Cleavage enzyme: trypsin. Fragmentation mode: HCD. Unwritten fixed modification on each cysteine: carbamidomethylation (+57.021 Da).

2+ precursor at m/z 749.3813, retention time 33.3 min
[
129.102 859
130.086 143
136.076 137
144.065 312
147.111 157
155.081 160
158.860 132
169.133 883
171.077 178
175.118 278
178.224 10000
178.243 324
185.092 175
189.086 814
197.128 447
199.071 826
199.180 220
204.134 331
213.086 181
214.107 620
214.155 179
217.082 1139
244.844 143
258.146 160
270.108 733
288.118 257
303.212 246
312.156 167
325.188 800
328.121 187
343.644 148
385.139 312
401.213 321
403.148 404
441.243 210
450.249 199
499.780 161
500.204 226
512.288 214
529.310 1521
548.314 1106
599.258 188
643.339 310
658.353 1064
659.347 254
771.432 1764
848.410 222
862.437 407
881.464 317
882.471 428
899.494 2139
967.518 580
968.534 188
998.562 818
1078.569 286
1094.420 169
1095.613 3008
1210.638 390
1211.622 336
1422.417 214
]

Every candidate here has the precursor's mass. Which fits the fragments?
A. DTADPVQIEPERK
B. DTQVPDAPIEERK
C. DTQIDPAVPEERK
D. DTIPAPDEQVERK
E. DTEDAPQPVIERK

DTADPVQIEPERK, labeled A. Matching b and y ions: 17 for A, 4 for B, 4 for C, 3 for D and 3 for E.

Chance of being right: 99%
Peak identities: 129.102 -> y1-H2O, 130.086 -> y1-NH3, 147.111 -> y1, 169.133 -> internal-PV-CO, 185.092 -> internal-DP-CO, 189.086 -> a2, 197.128 -> internal-PV, 199.071 -> b2-H2O, 213.086 -> internal-DP, 217.082 -> b2, 270.108 -> b3-H2O, 288.118 -> b3, 303.212 -> y2, 312.156 -> internal-DPV, 325.188 -> internal-PVQ, 385.139 -> b4-H2O, 403.148 -> b4, 441.243 -> y7-H2O²⁺, 450.249 -> y7²⁺, 499.780 -> y8²⁺, 500.204 -> b5, 512.288 -> y4-NH3, 529.310 -> y4, 548.314 -> y9²⁺, 599.258 -> b6, 658.353 -> y5, 771.432 -> y6, 882.471 -> y7-NH3, 899.494 -> y7, 998.562 -> y8, 1078.569 -> y9-NH3, 1095.613 -> y9, 1210.638 -> y10